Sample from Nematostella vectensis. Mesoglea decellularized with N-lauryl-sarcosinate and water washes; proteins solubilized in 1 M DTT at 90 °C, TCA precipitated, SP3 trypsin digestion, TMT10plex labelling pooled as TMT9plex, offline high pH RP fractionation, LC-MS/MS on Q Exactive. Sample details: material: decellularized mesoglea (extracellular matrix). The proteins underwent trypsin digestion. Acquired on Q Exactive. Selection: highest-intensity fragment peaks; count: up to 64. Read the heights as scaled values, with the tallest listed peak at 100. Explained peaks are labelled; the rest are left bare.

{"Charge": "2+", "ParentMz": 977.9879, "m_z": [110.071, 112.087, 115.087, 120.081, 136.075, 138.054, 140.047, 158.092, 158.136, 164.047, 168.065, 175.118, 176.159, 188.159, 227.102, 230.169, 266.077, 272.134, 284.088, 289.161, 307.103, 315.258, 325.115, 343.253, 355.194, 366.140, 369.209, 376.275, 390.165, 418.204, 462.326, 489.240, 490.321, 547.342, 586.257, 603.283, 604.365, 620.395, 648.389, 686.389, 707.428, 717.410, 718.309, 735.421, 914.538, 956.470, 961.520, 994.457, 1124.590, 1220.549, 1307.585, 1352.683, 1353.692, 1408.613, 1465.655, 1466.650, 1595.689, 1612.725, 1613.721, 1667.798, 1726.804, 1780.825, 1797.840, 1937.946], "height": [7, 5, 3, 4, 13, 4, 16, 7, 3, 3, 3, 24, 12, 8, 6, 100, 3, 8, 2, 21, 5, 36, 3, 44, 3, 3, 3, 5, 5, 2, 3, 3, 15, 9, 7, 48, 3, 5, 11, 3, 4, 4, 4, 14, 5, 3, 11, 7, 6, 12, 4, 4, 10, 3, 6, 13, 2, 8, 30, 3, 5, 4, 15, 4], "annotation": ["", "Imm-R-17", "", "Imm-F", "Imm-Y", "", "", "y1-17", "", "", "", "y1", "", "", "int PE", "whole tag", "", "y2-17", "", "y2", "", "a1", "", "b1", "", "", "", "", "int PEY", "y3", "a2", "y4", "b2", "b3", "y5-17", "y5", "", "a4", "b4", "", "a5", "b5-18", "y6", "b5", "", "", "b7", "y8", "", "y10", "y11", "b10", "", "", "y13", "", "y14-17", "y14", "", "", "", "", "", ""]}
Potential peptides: {"[TMT6plex]-IFGTSPEYIDNAENR": "confident"}
Chemical formula: C83[13C]4H132N21[15N]O29 | Theoretical neutral mass: 1953.9635 Da | Intensity explained: 70% | Cleavages seen: 12 of 14